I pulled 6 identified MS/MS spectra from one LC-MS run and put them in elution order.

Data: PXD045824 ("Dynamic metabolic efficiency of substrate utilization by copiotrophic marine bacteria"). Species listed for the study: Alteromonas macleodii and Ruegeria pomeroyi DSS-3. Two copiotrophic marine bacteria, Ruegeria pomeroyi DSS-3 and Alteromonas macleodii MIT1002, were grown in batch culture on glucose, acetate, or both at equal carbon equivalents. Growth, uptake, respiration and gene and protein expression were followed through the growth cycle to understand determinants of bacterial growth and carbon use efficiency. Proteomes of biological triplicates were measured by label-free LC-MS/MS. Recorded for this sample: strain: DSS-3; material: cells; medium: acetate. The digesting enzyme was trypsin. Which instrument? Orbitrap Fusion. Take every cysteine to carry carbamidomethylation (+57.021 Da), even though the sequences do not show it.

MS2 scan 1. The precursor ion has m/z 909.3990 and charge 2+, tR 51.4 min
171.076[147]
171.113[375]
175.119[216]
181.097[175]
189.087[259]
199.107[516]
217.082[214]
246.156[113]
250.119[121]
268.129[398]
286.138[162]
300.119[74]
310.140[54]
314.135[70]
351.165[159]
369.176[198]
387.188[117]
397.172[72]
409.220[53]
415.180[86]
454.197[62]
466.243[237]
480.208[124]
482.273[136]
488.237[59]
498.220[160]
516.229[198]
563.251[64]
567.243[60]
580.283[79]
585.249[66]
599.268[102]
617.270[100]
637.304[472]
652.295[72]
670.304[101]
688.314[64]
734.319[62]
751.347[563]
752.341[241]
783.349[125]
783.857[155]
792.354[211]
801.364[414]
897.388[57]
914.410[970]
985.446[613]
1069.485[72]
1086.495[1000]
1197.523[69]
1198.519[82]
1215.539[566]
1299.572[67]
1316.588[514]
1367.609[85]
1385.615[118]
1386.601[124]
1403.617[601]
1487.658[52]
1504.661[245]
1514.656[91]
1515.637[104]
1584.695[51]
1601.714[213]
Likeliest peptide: SEPTSTETAYNGNGYAR (prob. 99%)
PTMs: none | Explained intensity: 77% | Source protein: Uncharacterized protein (SPO1272, Q5LTY8) | Organism: Ruegeria pomeroyi
Fragment annotation:
* 175.119 = y(1)
* 246.156 = y(2)
* 409.220 = y(3)
* 466.243 = y(4)
* 580.283 = y(5)
* 637.304 = y(6)
* 751.347 = y(7)
* 914.410 = y(8)
* 985.446 = y(9)
* 1086.495 = y(10)
* 1215.539 = y(11)
* 1316.588 = y(12)
* 1403.617 = y(13)
* 1504.661 = y(14)
* 1601.714 = y(15)
* 801.364 = y(15)++
* 217.082 = b(2)
* 314.135 = b(3)
* 415.180 = b(4)
* 563.251 = y(5)-NH3
* 734.319 = y(7)-NH3
* 897.388 = y(8)-NH3
* 1197.523 = y(11)-H2O
* 1198.519 = y(11)-NH3
* 599.268 = y(11)-H2O++
* 1299.572 = y(12)-NH3
* 1385.615 = y(13)-H2O
* 1386.601 = y(13)-NH3
* 1584.695 = y(15)-NH3
* 792.354 = y(15)-H2O++
* 397.172 = b(4)-H2O
* 585.249 = b(6)-H2O
* 189.087 = a(2)
* 286.138 = a(3)
* 387.188 = a(4)
* 171.113 = int(PT-CO)
* 181.097 = int(PT-H2O)
* 199.107 = int(PT)
* 516.229 = int(PTSTE)

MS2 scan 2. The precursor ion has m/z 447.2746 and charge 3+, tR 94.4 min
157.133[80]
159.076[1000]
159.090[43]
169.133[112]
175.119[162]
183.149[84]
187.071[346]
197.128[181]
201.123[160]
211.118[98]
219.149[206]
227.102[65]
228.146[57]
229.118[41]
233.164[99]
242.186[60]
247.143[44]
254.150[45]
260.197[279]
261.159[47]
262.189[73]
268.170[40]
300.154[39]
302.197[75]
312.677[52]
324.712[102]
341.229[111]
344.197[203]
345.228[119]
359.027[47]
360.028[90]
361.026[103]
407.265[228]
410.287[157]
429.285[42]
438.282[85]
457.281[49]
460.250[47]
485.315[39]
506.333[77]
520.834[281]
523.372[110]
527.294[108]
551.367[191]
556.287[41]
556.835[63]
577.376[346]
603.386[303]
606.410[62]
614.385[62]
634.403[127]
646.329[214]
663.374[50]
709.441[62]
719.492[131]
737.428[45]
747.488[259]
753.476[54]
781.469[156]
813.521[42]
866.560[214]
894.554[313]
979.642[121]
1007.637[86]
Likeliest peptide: DALARPIPVFLK (prob. 99%)
PTMs: none | Explained intensity: 45% | Source protein: Dihydroorotate dehydrogenase (quinone) (pyrD, Q5LPE1) | Organism: Ruegeria pomeroyi
Fragment annotation:
* 260.197 = y(2)
* 407.265 = y(3)
* 506.333 = y(4)
* 603.386 = y(5)
* 302.197 = y(5)++
* 813.521 = y(7)
* 485.315 = y(8)++
* 520.834 = y(9)++
* 577.376 = y(10)++
* 187.071 = b(2)
* 300.154 = b(3)
* 527.294 = b(5)
* 312.677 = b(6)++
* 737.428 = b(7)
* 242.186 = y(2)-H2O
* 159.076 = a(2)
* 341.229 = int(LAR)
* 344.197 = int(PVF)
* 438.282 = int(LARP)
* 457.281 = int(IPVF)

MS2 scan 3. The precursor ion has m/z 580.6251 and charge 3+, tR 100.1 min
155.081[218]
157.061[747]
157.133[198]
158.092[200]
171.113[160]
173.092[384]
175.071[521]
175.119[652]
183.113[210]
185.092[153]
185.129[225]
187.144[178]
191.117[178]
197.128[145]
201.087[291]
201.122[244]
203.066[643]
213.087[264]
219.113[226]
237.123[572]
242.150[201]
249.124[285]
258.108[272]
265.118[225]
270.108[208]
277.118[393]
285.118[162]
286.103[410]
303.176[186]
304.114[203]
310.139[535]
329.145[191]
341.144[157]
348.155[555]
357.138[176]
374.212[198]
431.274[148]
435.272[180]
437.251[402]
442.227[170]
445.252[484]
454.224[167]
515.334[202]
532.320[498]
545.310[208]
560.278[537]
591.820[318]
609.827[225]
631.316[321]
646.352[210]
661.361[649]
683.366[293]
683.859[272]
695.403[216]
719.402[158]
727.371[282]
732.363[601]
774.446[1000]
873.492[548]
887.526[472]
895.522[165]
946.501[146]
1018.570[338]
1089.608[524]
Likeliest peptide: SDTAFEAMILETQRK (prob. 99%)
PTMs: none | Explained intensity: 33% | Source protein: Uncharacterized protein (SPO3325, Q5LN87) | Organism: Ruegeria pomeroyi
Fragment annotation:
* 431.274 = y(3)
* 532.320 = y(4)
* 661.361 = y(5)
* 774.446 = y(6)
* 887.526 = y(7)
* 1018.570 = y(8)
* 1089.608 = y(9)
* 545.310 = y(9)++
* 609.827 = y(10)++
* 683.366 = y(11)++
* 203.066 = b(2)
* 304.114 = b(3)
* 286.103 = b(3)-H2O
* 357.138 = b(4)-H2O
* 175.071 = a(2)
* 348.155 = int(AFE)

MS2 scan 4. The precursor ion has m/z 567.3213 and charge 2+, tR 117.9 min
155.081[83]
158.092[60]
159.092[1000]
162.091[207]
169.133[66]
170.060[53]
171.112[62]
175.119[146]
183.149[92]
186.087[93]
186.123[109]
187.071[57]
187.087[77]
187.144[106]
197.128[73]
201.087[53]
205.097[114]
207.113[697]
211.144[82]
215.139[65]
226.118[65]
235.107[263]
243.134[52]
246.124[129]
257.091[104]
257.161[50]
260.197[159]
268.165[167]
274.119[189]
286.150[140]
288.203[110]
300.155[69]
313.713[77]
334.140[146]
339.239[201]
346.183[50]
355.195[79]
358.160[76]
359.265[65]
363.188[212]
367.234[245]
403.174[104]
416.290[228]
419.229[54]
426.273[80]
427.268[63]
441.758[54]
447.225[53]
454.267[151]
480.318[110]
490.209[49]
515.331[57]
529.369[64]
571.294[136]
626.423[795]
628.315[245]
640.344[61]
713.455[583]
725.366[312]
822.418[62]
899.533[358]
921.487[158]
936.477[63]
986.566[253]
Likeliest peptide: FSWSPLGVLK (prob. 99%)
PTMs: none | Explained intensity: 59% | Source protein: Saccharopine dehydrogenase, putative (SPO3309, Q5LNA3) | Organism: Ruegeria pomeroyi
Fragment annotation:
* 260.197 = y(2)
* 359.265 = y(3)
* 416.290 = y(4)
* 529.369 = y(5)
* 626.423 = y(6)
* 313.713 = y(6)++
* 713.455 = y(7)
* 899.533 = y(8)
* 986.566 = y(9)
* 235.107 = b(2)
* 441.758 = y(8)-NH3++
* 403.174 = b(3)-H2O
* 490.209 = b(4)-H2O
* 207.113 = a(2)
* 171.112 = int(LG)
* 183.149 = int(PL-CO)
* 211.144 = int(PL)
* 246.124 = int(SW-CO)
* 268.165 = int(PLG)
* 274.119 = int(SW)
* 355.195 = int(SPLG)
* 367.234 = int(PLGV)
* 480.318 = int(PLGVL)
* 159.092 = W immonium

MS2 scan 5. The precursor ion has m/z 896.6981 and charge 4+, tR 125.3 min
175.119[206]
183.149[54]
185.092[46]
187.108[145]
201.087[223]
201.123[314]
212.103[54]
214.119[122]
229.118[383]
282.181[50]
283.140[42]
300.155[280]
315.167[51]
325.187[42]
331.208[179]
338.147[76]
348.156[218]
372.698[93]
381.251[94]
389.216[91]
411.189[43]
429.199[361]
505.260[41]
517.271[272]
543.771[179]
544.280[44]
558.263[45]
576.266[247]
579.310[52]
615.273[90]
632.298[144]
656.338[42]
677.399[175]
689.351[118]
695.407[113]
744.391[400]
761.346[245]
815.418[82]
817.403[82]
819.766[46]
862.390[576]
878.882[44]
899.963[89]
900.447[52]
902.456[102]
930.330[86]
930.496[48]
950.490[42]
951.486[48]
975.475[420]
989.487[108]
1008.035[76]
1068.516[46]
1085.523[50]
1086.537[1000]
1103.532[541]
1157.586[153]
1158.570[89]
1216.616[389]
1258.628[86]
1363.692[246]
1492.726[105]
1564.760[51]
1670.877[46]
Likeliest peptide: VNTPIAVLLDEGESAGDIASASSGATAPSSAPAAASAEK (prob. 90%)
PTMs: none | Explained intensity: 32% | Source protein: Acetyltransferase component of pyruvate dehydrogenase complex (pdhC, Q5LR87) | Organism: Ruegeria pomeroyi
Fragment annotation:
* 505.260 = y(5)
* 744.391 = y(8)
* 372.698 = y(8)++
* 815.418 = y(9)
* 902.456 = y(10)
* 989.487 = y(11)
* 1086.537 = y(12)
* 543.771 = y(12)++
* 1157.586 = y(13)
* 1258.628 = y(14)
* 214.119 = b(2)
* 315.167 = b(3)
* 695.407 = b(7)
* 1068.516 = y(12)-H2O
* 656.338 = y(15)-H2O++
* 579.310 = b(6)-NH3
* 677.399 = b(7)-H2O
* 282.181 = int(PIA)
* 300.155 = int(DIA)
* 381.251 = int(PIAV)

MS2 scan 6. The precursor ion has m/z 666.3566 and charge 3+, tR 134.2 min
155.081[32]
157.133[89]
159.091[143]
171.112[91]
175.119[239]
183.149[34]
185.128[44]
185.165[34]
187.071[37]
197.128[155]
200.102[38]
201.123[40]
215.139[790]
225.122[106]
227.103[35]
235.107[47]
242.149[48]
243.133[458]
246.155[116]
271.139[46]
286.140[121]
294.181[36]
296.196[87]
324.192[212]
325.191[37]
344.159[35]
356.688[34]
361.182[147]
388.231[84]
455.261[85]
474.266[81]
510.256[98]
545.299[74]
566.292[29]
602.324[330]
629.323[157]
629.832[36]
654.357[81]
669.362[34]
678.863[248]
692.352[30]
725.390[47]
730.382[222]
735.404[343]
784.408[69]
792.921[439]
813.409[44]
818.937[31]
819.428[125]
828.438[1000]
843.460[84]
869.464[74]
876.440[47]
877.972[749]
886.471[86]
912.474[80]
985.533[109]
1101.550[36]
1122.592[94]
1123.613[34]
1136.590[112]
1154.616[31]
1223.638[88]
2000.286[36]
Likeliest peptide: ELVADIVREELQGALGER (prob. 99%)
PTMs: none | Explained intensity: 77% | Source protein: Uncharacterized protein (SPO1241, Q5LU18) | Organism: Ruegeria pomeroyi
Fragment annotation:
* 175.119 = y(1)
* 361.182 = y(3)
* 474.266 = y(4)
* 545.299 = y(5)
* 602.324 = y(6)
* 730.382 = y(7)
* 843.460 = y(8)
* 1101.550 = y(10)
* 629.323 = y(11)++
* 678.863 = y(12)++
* 735.404 = y(13)++
* 792.921 = y(14)++
* 828.438 = y(15)++
* 877.972 = y(16)++
* 243.133 = b(2)
* 344.159 = y(3)-NH3
* 356.688 = y(7)-H2O++
* 784.408 = y(14)-NH3++
* 819.428 = y(15)-H2O++
* 869.464 = y(16)-NH3++
* 225.122 = b(2)-H2O
* 324.192 = b(3)-H2O
* 510.256 = b(5)-H2O
* 1136.590 = b(10)-H2O
* 215.139 = a(2)
* 157.133 = int(AL-CO)
* 171.112 = int(VA)
* 185.128 = int(AL)
* 187.071 = int(AD)
* 242.149 = int(LQ)
* 286.140 = int(VAD)